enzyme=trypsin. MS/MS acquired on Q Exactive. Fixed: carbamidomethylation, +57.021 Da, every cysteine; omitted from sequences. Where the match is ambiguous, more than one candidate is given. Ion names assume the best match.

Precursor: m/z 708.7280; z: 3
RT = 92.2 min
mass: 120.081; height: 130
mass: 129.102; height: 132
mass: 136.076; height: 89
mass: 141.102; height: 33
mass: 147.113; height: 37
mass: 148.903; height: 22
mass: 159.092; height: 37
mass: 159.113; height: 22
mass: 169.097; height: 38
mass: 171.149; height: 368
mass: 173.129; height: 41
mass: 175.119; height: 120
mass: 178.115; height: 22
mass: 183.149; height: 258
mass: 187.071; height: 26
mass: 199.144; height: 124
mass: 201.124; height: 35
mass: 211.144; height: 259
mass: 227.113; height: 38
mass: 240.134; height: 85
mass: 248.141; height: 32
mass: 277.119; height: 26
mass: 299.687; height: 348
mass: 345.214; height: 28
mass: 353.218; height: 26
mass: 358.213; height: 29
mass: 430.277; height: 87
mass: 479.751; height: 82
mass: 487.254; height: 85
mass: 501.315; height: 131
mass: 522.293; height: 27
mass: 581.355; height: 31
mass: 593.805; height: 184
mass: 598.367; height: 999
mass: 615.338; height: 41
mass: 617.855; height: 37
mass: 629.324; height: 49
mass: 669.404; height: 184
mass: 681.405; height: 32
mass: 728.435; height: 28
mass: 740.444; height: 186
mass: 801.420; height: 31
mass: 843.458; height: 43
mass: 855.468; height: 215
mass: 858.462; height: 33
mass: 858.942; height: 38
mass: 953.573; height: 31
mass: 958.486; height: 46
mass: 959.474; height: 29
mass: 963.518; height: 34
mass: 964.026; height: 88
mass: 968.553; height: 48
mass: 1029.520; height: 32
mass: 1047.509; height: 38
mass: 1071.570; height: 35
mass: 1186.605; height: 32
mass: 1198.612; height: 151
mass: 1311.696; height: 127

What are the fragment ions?
- 120.08: immonium F
- 141.10: int. AP-28
- 169.10: int. AP
- 171.15: a2
- 175.12: y1
- 183.15: int. PL-28
- 187.07: int. DA
- 199.14: b2
- 211.14: int. PL
- 240.13: int. AAP
- 277.12: int. FE
- 299.69: y6(2+)
- 353.22: int. PAAI
- 358.21: int. PLF
- 430.28: y4
- 487.25: int. PLFE
- 501.32: y5
- 598.37: y6
- 669.40: y7
- 728.44: int. PLFEKL
- 740.44: y8
- 855.47: y9
- 963.52: y18(2+)
- 968.55: y10
- 1198.61: y12
- 1311.70: y13

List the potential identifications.
VVPLFEKLDDLDAAPAAIAR (0.99)

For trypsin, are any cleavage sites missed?
Cleavage was missed after K7, for a total of 1.